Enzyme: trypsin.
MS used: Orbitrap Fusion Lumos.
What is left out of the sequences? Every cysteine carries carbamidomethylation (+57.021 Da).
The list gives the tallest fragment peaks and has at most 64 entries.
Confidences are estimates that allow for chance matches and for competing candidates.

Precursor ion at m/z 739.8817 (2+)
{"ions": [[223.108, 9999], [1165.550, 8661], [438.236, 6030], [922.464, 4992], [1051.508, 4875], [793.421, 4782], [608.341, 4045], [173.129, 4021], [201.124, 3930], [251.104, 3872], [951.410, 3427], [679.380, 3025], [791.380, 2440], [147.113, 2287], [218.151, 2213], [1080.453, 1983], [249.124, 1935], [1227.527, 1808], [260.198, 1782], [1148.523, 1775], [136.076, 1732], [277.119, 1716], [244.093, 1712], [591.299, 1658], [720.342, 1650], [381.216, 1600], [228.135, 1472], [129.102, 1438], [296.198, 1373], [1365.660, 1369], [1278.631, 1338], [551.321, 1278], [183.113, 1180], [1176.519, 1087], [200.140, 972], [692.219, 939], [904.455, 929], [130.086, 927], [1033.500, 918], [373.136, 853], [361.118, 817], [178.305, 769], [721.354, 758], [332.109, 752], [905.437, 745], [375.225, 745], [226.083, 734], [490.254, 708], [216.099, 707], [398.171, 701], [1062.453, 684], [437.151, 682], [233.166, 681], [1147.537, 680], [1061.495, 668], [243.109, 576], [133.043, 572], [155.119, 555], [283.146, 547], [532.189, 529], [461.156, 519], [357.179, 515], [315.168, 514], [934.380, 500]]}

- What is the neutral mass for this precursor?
  A neutral mass of 1477.749 Da follows from (m/z − 1.00728) × 2.

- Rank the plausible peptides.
  LSINEENAGIGYAK
Assignment confidence: very strong

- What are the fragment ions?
  147.113 = y1, 218.151 = y2, 381.216 = y3, 438.236 = y4, 551.321 = y5, 608.341 = y6, 679.380 = y7, 793.421 = y8, 922.464 = y9, 1051.508 = y10, 1165.550 = y11, 1278.631 = y12, 1365.660 = y13, 201.124 = b2, 129.102 = y1-H2O, 130.086 = y1-NH3, 200.140 = y2-H2O, 904.455 = y9-H2O, 905.437 = y9-NH3, 1033.500 = y10-H2O, 1147.537 = y11-H2O, 1148.523 = y11-NH3, 183.113 = b2-H2O, 296.198 = b3-H2O, 173.129 = a2, 216.099 = int(NE-CO), 226.083 = int(NE-H2O), 228.135 = int(IN), 243.109 = int(NAG), 244.093 = int(NE), 315.168 = int(SIN), 357.179 = int(INE), 373.136 = int(NEE), 136.076 = Imm-Y

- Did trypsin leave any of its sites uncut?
  No, none.

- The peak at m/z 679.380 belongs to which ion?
  The annotation at m/z 679.380 is y7, which stands for the last 7 residues (AGIGYAK), charge 1+.

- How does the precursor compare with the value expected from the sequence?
  The deviation from the calculated m/z of 739.8779 is +5.1 ppm.

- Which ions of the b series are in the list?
  b2.